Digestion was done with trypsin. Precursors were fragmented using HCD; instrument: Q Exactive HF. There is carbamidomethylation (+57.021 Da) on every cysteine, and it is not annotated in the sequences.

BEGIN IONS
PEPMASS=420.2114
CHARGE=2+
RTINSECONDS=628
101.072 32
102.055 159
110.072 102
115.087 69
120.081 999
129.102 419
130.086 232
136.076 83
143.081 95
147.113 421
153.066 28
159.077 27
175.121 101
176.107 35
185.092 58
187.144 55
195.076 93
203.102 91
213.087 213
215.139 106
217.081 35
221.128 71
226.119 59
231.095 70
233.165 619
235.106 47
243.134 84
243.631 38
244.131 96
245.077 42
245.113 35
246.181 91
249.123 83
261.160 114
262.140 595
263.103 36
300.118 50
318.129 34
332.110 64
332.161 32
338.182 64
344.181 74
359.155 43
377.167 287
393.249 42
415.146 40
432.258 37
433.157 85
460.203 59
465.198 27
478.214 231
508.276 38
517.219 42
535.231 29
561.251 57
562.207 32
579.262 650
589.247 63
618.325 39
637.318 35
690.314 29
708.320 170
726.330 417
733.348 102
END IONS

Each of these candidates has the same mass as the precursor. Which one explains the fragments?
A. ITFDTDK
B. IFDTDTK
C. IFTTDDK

Option C, IFTTDDK. Matched b and y ions stand at 5 for A, 4 for B and 7 for C.

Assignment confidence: 0.99
Fragment matches: 120.081 is Imm-F; 129.102 is y1-H2O; 130.086 is y1-NH3; 147.113 is y1; 185.092 is int. TT-H2O; 203.102 is int. TT; 217.081 is int. TD; 221.128 is int. FT-CO; 231.095 is y4-NH3++; 233.165 is a2; 244.131 is y2-H2O; 245.113 is y2-NH3; 249.123 is int. FT; 261.160 is b2; 262.140 is y2; 300.118 is int. TTD-H2O; 318.129 is int. TTD; 332.110 is int. TDD; 359.155 is y3-H2O; 377.167 is y3; 433.157 is int. TTDD; 460.203 is y4-H2O; 465.198 is int. FTTD; 478.214 is y4; 561.251 is y5-H2O; 579.262 is y5; 708.320 is y6-H2O; 726.330 is y6